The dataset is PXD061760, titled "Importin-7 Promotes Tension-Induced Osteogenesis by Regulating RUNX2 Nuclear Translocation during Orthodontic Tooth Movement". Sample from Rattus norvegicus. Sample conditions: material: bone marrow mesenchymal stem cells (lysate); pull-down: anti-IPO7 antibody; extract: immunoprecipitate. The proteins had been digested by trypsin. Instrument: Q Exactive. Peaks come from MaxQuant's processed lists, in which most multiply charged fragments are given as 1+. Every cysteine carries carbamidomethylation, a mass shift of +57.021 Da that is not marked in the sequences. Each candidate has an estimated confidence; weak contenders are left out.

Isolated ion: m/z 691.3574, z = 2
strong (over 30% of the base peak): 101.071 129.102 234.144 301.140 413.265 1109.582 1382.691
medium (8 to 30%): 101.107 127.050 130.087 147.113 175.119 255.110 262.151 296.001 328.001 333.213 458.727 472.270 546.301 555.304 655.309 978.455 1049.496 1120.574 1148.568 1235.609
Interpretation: GSQPERPPEAVSK 0.99
Molecular formula: C58H96N18O21; Mass error: +0.4 ppm; Backbone bonds with an ion: 6 of 12; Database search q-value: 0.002; Protein's organism: Rattus norvegicus; Neutral mass: 1380.700 Da; Stretches of unproven order: G1-Q3, P4-R6, P7-E9
Assigned peaks:
ion	m/z
imm Q	101.07
imm K	101.11
b2-H2O	127.05
y1-H2O	129.10
y1-NH3	130.09
y1	147.11
y2	234.14
b3-H2O	255.11
y3	333.21
y10-H2O^2	546.30
y10^2	555.30
b6	655.31
b9	978.46
b10	1049.50
y10	1109.58
a11	1120.57
b11	1148.57
b12	1235.61